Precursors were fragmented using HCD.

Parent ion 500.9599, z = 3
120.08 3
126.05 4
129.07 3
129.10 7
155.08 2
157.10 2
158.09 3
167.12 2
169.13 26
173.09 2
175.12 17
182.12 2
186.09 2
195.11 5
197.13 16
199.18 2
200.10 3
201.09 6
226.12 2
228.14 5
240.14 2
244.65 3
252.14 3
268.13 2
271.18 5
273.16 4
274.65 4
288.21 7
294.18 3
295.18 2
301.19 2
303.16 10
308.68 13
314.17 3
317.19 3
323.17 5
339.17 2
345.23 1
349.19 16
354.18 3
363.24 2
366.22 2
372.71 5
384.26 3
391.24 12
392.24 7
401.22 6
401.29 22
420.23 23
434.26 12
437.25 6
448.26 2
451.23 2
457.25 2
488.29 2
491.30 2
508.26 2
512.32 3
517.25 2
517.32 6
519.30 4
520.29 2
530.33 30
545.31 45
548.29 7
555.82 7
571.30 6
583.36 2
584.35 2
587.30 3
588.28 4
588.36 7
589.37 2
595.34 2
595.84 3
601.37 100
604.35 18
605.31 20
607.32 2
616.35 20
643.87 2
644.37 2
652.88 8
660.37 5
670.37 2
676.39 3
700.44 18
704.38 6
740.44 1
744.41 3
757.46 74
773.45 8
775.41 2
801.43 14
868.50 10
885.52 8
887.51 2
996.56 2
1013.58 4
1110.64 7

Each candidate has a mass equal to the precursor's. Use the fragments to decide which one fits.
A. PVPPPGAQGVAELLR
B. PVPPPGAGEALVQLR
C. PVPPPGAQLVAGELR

(A)
b and y ions with a match: 22 for A, 14 for B and 18 for C.

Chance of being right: 99%
Marked peaks:
int(GA): 129.07
int(GV-CO): 129.10
int(PG): 155.08
int(GV): 157.10
y1-NH3: 158.09
int(PP-CO): 167.12
a2: 169.13
int(AE-CO): 173.09
y1: 175.12
int(QG): 186.09
int(PP): 195.11
b2: 197.13
int(AQ): 200.10
int(AE): 201.09
int(PGA): 226.12
int(GVA): 228.14
int(PPG): 252.14
y2-NH3: 271.18
y2: 288.21
b3: 294.18
y5++: 301.19
int(AEL): 314.17
int(PPGA): 323.17
int(PPPG): 349.19
int(PGAQ): 354.18
a4: 363.24
y3-NH3: 384.26
b4: 391.24
y3: 401.29
int(PPPGA): 420.23
y8-H2O++: 434.26
int(PPGAQ): 451.23
b5: 488.29
int(PPGAQG): 508.26
y4-H2O: 512.32
a6: 517.32
y4: 530.33
b6: 545.31
int(PPPGAQ): 548.29
y11++: 555.82
y5-H2O: 583.36
y5-NH3: 584.35
a7: 588.36
y12-H2O++: 595.34
y12-NH3++: 595.84
y5: 601.37
y12++: 604.35
b7: 616.35
y13-H2O++: 643.87
y13-NH3++: 644.37
y13++: 652.88
y6: 700.44
y7-NH3: 740.44
b8: 744.41
y7: 757.46
b9: 801.43
y8-NH3: 868.50
y8: 885.52
y10-NH3: 996.56
y10: 1013.58
y11: 1110.64